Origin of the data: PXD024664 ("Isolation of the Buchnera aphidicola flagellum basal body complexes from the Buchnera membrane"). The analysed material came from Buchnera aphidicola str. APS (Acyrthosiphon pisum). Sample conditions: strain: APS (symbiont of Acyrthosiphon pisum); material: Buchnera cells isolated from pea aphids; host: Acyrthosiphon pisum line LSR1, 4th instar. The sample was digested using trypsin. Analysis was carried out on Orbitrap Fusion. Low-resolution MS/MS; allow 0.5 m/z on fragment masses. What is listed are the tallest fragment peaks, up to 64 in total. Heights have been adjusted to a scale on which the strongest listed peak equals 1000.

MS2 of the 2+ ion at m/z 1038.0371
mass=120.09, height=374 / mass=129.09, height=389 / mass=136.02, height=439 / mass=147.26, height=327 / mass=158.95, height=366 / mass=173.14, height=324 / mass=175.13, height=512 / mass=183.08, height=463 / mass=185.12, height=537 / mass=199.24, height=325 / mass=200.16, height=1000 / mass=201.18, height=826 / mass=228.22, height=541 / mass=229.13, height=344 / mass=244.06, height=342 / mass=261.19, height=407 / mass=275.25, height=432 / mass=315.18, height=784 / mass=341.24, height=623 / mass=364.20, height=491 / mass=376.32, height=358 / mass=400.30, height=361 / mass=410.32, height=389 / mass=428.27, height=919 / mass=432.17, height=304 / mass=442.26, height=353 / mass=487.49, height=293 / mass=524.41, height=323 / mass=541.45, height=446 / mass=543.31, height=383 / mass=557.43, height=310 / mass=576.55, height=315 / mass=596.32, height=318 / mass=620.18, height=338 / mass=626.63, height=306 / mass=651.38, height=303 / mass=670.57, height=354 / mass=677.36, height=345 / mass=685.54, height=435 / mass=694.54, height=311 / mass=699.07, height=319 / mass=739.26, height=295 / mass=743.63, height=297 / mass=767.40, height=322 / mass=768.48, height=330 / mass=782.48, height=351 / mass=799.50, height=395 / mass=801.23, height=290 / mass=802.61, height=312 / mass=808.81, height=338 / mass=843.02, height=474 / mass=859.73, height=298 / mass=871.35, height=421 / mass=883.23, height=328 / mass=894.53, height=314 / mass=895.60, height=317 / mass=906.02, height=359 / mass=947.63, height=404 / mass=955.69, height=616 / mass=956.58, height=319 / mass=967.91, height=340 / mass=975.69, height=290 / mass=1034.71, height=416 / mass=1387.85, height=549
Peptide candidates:
- SINLIFPSLDNNLDEDKK | 0.90
Molecular formula: C91H147N23O32
Calculated mass: 2074.0582 Da
Precursor mass error: +0.7 ppm
Matched intensity: 20%
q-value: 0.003
Protein: Anthranilate synthase component 1 (trpE, Q44695)
Residues: 100-117
Measured neutral mass: 2074.060 Da
Order not fixed by the main ion series: S1-N3, P7-D10, N11-D16
Ion assignments:
mz,ion
120.09,immonium F
147.26,y1
173.14,a2
275.25,y2
315.18,b3
410.32,b4-H2O
428.27,b4
541.45,b5
694.54,y12++
975.69,y8
1387.85,y12